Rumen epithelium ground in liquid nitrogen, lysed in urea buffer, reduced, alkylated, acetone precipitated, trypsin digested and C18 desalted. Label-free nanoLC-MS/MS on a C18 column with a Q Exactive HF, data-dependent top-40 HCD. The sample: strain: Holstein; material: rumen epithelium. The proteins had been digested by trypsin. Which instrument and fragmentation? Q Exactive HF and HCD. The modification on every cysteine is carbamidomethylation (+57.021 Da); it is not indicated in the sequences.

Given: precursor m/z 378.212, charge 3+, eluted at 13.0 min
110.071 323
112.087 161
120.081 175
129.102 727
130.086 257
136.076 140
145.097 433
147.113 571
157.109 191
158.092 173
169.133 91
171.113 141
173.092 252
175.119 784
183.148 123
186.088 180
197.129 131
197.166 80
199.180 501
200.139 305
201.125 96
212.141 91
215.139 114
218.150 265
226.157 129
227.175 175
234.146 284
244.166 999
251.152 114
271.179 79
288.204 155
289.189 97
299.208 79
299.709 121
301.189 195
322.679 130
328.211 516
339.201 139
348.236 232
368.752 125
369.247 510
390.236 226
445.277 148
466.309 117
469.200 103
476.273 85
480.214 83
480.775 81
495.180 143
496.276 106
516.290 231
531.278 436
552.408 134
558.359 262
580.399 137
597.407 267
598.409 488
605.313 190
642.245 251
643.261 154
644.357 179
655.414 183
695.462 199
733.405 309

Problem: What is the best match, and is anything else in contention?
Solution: TANLKEEISK
Match confidence: 99%

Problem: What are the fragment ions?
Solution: 129.102 y1-H2O+ | 130.086 y1-NH3+ | 145.097 a2+ | 147.113 y1+ | 173.092 b2+ | 234.146 y2+ | 476.273 y4+ | 480.775 y8++ | 516.290 y9++ | 605.313 y5+ | 733.405 y6+

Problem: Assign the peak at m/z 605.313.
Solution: Ion y5+ is the peak at m/z 605.313: the last 5 residues (EEISK), charge 1+.